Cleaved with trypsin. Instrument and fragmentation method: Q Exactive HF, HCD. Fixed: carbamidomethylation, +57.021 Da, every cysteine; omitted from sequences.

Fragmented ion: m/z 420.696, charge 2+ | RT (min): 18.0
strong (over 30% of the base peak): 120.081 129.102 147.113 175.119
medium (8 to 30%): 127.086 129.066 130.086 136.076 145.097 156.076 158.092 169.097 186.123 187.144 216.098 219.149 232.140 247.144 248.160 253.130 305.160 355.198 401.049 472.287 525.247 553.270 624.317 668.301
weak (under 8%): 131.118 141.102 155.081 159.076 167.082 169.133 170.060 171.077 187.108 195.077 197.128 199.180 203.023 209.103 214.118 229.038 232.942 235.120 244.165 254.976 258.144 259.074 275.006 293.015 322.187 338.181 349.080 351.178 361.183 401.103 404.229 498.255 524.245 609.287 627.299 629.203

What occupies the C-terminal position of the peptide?
The residue is arginine (R).

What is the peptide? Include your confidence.
ATDSFSGR
Estimated confidence: probable
Other possibilities: none

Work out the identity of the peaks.
175.119 = y1; 120.081 = imm F; 668.301 = y6; 158.092 = y1-NH3; 232.140 = y2; 553.270 = y5; 145.097 = a2; 155.081 = b2-H2O

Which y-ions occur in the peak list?
y1, y2, y5 and y6.